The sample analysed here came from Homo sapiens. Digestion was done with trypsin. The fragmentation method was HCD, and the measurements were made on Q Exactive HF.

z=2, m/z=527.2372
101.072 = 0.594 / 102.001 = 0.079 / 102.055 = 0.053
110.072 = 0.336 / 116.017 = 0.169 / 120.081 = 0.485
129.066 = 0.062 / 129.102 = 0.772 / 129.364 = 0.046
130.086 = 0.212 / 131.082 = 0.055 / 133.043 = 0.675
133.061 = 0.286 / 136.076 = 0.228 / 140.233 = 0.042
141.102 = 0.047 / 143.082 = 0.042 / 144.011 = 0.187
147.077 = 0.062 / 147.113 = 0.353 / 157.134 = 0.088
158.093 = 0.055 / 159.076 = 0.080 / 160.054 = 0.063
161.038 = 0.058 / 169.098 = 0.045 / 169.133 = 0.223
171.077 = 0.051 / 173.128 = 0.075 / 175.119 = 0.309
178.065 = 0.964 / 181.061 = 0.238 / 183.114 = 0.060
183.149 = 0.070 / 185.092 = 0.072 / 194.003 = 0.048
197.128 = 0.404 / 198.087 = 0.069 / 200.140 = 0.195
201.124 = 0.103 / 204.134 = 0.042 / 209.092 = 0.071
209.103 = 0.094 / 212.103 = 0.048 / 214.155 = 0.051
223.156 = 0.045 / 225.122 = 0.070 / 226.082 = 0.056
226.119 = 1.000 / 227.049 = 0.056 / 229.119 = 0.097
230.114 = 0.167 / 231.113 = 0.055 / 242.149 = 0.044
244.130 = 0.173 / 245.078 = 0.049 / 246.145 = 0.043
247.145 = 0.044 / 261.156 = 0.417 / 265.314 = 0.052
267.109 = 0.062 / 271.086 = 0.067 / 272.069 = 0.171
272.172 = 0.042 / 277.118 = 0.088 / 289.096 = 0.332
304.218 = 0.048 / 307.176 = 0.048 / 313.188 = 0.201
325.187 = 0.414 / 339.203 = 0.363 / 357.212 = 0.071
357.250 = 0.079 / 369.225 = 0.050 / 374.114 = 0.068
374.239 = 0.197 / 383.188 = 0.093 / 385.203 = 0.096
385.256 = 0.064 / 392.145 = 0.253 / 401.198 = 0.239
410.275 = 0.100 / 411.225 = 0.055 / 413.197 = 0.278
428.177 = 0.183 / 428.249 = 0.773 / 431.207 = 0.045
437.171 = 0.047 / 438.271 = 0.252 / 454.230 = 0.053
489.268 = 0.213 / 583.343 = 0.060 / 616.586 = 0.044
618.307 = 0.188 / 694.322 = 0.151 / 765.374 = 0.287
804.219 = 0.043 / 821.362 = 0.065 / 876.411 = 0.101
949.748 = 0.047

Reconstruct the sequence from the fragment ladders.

The precursor at m/z 527.2372 with charge 2+ has a neutral mass of 1052.460 Da.

y series, reading in from the C-terminus, initial value water plus a proton (19.018):
y1 147.113: +128.095 = K
y2 261.156: +114.043 = N
y3 374.239: +113.083 = L/I
y4 489.268: +115.029 = D
y5 618.307: +129.039 = E
y6 765.374: +147.067 = F
The gap from the last y ion to the whole peptide (MH+) is 288.09, which corresponds to a gap that may be C(+57.02) + Q (this step gives no order)

What the steps support is {288.09}FEDLNK; they leave the rest open. I and L are not distinguished.

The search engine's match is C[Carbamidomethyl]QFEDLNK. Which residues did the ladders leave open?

288.09 Da is C[Carbamidomethyl]Q, whose residues add up to 288.089.
The whole peptide comes to 1052.460 Da, against 1052.460 measured.

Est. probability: 0.99
What each peak is:
* 101.07 = imm Q
* 102.06 = imm E
* 120.08 = imm F
* 129.10 = y1-H2O
* 130.09 = y1-NH3
* 133.04 = a1
* 147.11 = y1
* 244.13 = y2-NH3
* 261.16 = y2
* 271.09 = b2-H2O
* 272.07 = b2-NH3
* 289.10 = b2
* 357.21 = y3-NH3
* 374.24 = y3
* 383.19 = y6^2
* 392.15 = int(FED)
* 489.27 = y4
* 618.31 = y5
* 765.37 = y6
* 876.41 = y7-NH3